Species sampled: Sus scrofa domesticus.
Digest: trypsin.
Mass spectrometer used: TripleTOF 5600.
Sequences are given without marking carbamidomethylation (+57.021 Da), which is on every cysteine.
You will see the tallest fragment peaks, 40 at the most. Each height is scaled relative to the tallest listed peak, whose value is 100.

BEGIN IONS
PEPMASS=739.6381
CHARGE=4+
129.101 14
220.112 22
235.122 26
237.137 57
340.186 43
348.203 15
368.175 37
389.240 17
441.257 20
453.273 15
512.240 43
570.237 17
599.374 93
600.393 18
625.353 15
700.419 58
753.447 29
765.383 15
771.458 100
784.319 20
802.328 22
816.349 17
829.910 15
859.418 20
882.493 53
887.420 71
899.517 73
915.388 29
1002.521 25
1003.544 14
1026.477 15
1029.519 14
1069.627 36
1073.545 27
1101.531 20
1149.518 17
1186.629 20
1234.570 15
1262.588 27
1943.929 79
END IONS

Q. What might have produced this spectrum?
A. VHMSDMTLPHLPGLEDLGIQATPLELK
How sure: 99%

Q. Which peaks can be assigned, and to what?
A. 771.458: y7 | 599.374: y5 | 1943.929: b18 | 899.517: y8 | 887.420: b16++ | 700.419: y6 | 237.137: b2 | 882.493: y8-NH3 | 340.186: a3 | 368.175: b3 | 1069.627: y10 | 753.447: y7-H2O | 1262.588: b11 | 802.328: b7 | 441.257: y8-H2O++ | 784.319: b7-H2O | 570.237: b5 | 1149.518: b10 | 389.240: y3 | 453.273: int. PLEL | 765.383: b14++ | 829.910: b15++ | 348.203: int. LPH | 129.101: y1-H2O

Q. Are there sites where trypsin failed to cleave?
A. No missed cleavages.

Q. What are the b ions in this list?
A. b2, b3, b5, b7, b10, b11, b14, b15, b16 and b18.

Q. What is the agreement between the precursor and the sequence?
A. The calculated value is m/z 739.6384, and the resulting error is -0.4 ppm.

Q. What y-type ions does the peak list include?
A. y3, y5, y6, y7, y8 and y10.